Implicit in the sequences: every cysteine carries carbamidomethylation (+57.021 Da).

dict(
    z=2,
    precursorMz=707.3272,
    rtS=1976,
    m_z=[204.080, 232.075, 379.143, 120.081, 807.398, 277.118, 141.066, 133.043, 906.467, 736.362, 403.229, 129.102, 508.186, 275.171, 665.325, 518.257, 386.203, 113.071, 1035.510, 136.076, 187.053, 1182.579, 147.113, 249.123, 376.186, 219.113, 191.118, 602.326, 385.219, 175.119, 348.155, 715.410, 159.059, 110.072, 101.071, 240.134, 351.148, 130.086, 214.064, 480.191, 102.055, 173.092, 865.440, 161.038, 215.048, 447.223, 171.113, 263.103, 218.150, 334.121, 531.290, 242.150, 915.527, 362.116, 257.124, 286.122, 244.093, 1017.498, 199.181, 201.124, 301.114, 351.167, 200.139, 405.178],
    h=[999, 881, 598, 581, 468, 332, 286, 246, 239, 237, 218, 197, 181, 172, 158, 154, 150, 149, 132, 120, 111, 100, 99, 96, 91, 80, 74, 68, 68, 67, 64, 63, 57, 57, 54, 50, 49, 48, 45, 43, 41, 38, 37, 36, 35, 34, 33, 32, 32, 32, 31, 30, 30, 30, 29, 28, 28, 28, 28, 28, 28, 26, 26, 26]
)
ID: CAFEVAAFDQGAK (confidence 0.99)
PTMs: only the fixed ones
Chemical formula: C62H92N16O20S
Theoretical neutral mass: 1412.6395 Da
Precursor error: +0.3 ppm
Protein match: Ornithine carbamoyltransferase (argI, B6EMS6)
Residues: 62-74
Species: Aliivibrio salmonicida
Observed mass: 1412.640 Da
Ion assignments: 101.071 [imm. Q], 102.055 [imm. E], 120.081 [imm. F], 129.102 [y1-H2O+], 130.086 [y1-NH3+], 133.043 [a1+], 147.113 [y1+], 171.113 [internal VA], 191.118 [internal AF-CO], 200.139 [y2-H2O+], 201.124 [y2-NH3+], 204.080 [a2+], 214.064 [b2-H2O+], 218.150 [y2+], 219.113 [internal AF], 232.075 [b2+], 242.150 [internal VAA], 244.093 [internal DQ], 249.123 [internal FE-CO], 257.124 [internal QGA], 263.103 [internal FD], 275.171 [y3+], 277.118 [internal FE], 301.114 [internal DQG], 348.155 [internal AFE], 351.148 [a3+], 376.186 [internal FEV], 379.143 [b3+], 385.219 [y4-H2O+], 386.203 [y4-NH3+], 403.229 [y4+], 405.178 [internal AAFD], 447.223 [internal AFEV], 480.191 [a4+], 508.186 [b4+], 518.257 [y5+], 665.325 [y6+], 736.362 [y7+], 807.398 [y8+], 906.467 [y9+], 1017.498 [y10-H2O+], 1035.510 [y10+], 1182.579 [y11+]
Likely interfering peptide: M(ox)NEM(ox)HSQGVVFTEKEQSILAEINR [z=4] - 175.119 [y1+], 531.290 [y4+], 602.326 [y5+], 715.410 [y6+], 915.527 [y8+]

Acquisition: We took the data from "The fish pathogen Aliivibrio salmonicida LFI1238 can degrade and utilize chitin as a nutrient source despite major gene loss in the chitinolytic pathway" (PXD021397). The sample was prepared from Aliivibrio salmonicida LFI1238. Sample details: strain: LFI1238; medium: minimal medium with 1% beta-chitin as sole carbon source; time: mid-exponential phase. Digestion was done with trypsin. Instrument: Q Exactive, HCD.